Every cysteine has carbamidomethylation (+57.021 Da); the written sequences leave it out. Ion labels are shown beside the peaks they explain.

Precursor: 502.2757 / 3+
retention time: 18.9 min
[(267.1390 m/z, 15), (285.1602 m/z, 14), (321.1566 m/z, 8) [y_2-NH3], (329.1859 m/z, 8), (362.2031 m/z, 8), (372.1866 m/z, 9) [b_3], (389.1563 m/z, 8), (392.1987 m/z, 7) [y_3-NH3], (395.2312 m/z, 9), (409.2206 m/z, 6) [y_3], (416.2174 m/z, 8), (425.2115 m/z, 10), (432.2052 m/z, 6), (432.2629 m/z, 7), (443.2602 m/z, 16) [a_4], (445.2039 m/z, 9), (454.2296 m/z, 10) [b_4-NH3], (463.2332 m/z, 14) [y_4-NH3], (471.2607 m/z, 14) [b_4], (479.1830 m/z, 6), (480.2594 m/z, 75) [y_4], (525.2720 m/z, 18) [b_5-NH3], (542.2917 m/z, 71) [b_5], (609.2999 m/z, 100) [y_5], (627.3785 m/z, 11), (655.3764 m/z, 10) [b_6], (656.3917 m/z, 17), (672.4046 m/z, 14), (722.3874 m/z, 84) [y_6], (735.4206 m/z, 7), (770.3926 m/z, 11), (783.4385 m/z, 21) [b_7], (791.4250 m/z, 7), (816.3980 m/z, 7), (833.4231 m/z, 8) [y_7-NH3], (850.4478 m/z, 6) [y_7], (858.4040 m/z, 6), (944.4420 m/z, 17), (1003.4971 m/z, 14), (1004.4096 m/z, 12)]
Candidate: KENVALQLEAAYR
Match probability: 99%
Other contenders: n/a
Formula: C66H109N19O21; Monoisotopic mass: 1503.8045 Da; Explained intensity: 67%; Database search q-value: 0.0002

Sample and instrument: The protease here was trypsin. What were the spectra measured on? timsTOF Pro.